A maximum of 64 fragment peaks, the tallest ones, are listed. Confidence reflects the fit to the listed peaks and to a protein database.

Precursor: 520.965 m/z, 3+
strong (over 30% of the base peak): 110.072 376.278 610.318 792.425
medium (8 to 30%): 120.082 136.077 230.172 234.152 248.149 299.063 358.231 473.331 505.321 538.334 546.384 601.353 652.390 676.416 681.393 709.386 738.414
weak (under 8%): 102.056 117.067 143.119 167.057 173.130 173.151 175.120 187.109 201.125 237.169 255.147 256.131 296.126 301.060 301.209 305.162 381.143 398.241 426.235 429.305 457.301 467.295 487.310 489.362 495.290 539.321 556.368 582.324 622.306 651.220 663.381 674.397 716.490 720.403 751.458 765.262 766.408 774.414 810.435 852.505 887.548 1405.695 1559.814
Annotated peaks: y1 (376.278), y2 (505.321), y3 (652.390), y4 (751.458), y5 (852.505), b1 (301.209), b2 (358.231), b3 (495.290), b3++ (248.149), b4 (610.318), b5 (709.386), b6 (810.435), y2-H2O (487.310), b6-H2O (792.425), a3 (467.295), a4 (582.324), a5 (681.393), internal VT-CO (173.130), internal VT (201.125), immonium E (102.056), immonium H (110.072), immonium F (120.082), tag ion (230.172)
Best match: [TMT6plex]-AGHDVTVFEK[TMT6plex] (0.99)
Intensity explained: 63%; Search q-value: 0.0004; Neutral mass: 1559.873 Da; Order taken from the database: none

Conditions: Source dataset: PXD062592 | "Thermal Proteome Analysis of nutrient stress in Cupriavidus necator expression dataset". The sample was taken from Cupriavidus necator H16. Conditions of this sample: strain: H16; material: cells. Cleaved with trypsin. Data acquired on Q Exactive. Processing: isotope clusters collapsed and converted to charge 1; other peaks left as measured.